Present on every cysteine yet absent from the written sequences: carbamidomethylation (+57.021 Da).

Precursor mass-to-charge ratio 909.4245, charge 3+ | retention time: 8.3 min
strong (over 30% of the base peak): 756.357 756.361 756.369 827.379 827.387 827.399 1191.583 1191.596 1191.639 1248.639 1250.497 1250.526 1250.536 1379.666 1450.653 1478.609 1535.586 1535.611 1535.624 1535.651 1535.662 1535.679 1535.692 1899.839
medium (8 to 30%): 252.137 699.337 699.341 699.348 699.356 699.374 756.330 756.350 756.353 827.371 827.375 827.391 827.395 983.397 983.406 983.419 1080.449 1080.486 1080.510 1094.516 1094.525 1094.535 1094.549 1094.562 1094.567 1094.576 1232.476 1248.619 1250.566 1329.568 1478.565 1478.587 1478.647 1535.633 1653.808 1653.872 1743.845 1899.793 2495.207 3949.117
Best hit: [-17.0265]-QGPSGSSGERGPP[+15.9949]GPMGPPGLAGPPGESGR (fairly confident)
Formula: C113H176N36O41S | Monoisotopic mass: 2725.2514 Da | Cleavages seen: 10 of 29 | Source protein: Collagen alpha-1(I) chain (Col1a1, P11087) | Protein positions: 974-1003 | Taxon: Mus musculus | Order not fixed by the main ion series: Q1-G11, P13-G14, P19-L21, P24-R30
Ions assigned:
699.34  y7
756.36  y8
827.40  y9
1094.56  y12
1191.60  y13
1248.64  y14
1379.67  y15
1743.85  y19
983.42  b11
1080.49  b12
1250.54  b14
1478.65  b16
1535.65  b17
1899.84  b21
1329.57  b15-H2O

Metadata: The sample comes from Mus musculus. The sample: strain: C57BL/6; extract: collagen, NaCl precipitated, trypsin digest. The sample was digested using trypsin. Measurements were performed with TripleTOF 6600 as the instrument.